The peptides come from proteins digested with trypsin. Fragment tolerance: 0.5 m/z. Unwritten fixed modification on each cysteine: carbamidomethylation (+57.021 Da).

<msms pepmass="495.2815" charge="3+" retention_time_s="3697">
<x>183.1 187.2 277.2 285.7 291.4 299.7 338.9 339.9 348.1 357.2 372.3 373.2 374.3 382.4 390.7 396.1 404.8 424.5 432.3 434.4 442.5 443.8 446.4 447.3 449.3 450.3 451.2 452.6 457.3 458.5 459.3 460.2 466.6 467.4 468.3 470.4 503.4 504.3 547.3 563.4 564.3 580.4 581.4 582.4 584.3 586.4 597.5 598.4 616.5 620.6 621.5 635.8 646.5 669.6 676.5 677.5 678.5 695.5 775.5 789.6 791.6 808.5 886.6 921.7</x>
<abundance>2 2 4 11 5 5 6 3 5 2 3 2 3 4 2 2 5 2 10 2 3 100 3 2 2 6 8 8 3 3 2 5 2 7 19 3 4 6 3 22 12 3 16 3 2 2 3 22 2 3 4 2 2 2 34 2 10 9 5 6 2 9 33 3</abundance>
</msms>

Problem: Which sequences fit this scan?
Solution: GANNQIPIIMLTAK (confident, 99%)

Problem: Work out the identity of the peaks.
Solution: {"b4": 357.2, "y4": 432.3, "y8 2+": 443.8, "b5-NH3": 468.3, "y5": 563.4, "b6-NH3": 581.4, "b6-NH3 isotope": 582.4, "b6": 598.4, "y11 2+": 621.5, "y6": 676.5, "y6 isotope": 677.5, "y12 2+": 678.5, "b7": 695.5, "y7": 789.6, "b8": 808.5, "y8": 886.6, "b9": 921.7}

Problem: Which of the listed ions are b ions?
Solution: b4, b6, b7, b8 and b9.